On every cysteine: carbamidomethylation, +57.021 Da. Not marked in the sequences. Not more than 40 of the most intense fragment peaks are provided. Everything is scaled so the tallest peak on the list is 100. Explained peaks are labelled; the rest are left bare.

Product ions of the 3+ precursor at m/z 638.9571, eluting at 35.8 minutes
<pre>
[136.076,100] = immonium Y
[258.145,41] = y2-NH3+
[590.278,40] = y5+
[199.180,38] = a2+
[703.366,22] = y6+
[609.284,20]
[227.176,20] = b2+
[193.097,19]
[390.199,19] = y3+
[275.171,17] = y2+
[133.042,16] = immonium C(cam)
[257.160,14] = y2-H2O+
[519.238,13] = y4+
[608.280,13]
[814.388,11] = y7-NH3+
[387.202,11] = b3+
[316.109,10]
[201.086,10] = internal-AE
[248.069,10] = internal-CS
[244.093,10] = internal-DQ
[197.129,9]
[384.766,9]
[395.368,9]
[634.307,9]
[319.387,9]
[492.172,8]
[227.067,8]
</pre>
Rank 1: IICSCTEGYQLAEDQK - fairly confident, 90%
Mods: only the fixed ones; Molecular formula: C79H127N21O30S2; Monoisotopic mass: 1913.8499 Da; Precursor error: -0.2 ppm; Bond coverage: 7 of 15; Order taken from the database: S4-Q10, Q15-K16

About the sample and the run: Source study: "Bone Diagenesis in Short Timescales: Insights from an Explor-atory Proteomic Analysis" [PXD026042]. Derived from Rattus rattus. Exploratory bottom-up proteomics of rat limb bones to see how post-mortem conditions affect bone protein decay over short forensic timescales. Whole carcasses and excised fleshed limbs were exposed on a plastic surface, and defleshed bones were buried in soil. Samples were retrieved at intervals over 28 weeks, with 0-week controls. Sample conditions: material: limb bone; extract: acid-insoluble guanidine hydrochloride extract. The digestion used trypsin. The instrument in this experiment was Q Exactive HF.